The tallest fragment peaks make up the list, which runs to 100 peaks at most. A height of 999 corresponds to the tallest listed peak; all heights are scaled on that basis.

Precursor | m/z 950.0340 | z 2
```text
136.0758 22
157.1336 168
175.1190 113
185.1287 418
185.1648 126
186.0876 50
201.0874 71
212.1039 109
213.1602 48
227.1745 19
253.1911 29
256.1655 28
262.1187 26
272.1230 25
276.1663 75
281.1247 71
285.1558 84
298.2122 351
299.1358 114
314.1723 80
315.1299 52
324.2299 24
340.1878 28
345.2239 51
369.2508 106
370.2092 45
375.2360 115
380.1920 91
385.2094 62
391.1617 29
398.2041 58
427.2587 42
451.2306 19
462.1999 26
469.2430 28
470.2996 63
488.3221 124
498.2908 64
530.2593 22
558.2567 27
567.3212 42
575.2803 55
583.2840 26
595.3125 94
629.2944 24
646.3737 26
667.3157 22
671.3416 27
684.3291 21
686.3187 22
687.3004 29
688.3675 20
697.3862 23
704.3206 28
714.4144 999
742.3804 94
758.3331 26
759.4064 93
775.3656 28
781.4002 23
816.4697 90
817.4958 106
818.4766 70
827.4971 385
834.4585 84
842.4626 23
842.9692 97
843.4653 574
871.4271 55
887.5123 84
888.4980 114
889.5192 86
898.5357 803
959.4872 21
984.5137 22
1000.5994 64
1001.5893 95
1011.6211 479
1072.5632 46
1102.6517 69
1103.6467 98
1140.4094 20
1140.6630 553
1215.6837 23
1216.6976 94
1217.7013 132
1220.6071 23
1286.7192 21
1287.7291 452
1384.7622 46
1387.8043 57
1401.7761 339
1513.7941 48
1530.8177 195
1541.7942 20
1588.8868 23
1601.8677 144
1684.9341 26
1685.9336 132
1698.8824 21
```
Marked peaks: 157.1336 (a(2)), 175.1190 (y(1)), 185.1287 (b(2)), 201.0874 (int(AE)), 227.1745 (int(LL)), 262.1187 (int(NF)), 276.1663 (y(2)), 298.2122 (b(3)), 314.1723 (int(LAE)), 315.1299 (int(AEN)), 340.1878 (int(LPE)), 369.2508 (b(4)), 375.2360 (y(3)), 391.1617 (int(ENF)), 427.2587 (int(LLAE)), 462.1999 (int(AENF)), 470.2996 (a(5)), 488.3221 (y(4)), 498.2908 (b(5)), 595.3125 (b(6)-NH3), 697.3862 (y(6)-NH3), 714.4144 (y(6)), 742.3804 (b(7)-NH3), 759.4064 (b(7)), 827.4971 (y(7)), 871.4271 (b(8)-NH3), 898.5357 (y(8)), 984.5137 (b(9)-NH3), 1011.6211 (y(9)), 1072.5632 (b(10)), 1140.6630 (y(10)), 1287.7291 (y(11)), 1384.7622 (y(12)-NH3), 1401.7761 (y(12)), 1513.7941 (y(13)-NH3), 1530.8177 (y(13)), 1601.8677 (y(14))
Plausible peptides:
1) ALLAENFEIALPEIVTR | 99%
PTMs: none | Chemical formula: C87H143N21O26 | Precursor mass error: +1.1 ppm | Bond coverage: 14 of 16
Likely interfering peptide: LVPGGSVANTLAGLGMLGLR [z=2] - 213.1602 (b(2)), 345.2239 (y(3)), 646.3737 (y(6)), 887.5123 (y(9)), 1000.5994 (y(10)), 1215.6837 (y(12)), 1286.7192 (y(13))

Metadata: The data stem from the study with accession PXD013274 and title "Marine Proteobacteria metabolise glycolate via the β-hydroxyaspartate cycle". Sample source (organism): Paracoccus denitrificans PD1222. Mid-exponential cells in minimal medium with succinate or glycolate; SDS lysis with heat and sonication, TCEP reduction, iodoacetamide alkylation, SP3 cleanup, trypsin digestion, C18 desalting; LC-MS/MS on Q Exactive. Recorded for this sample: strain: PD1222; material: cells; time: mid-exponential phase; extract: SDS lysate, tryptic peptides (SP3). Digestion protease: trypsin. Acquisition was done on Q Exactive.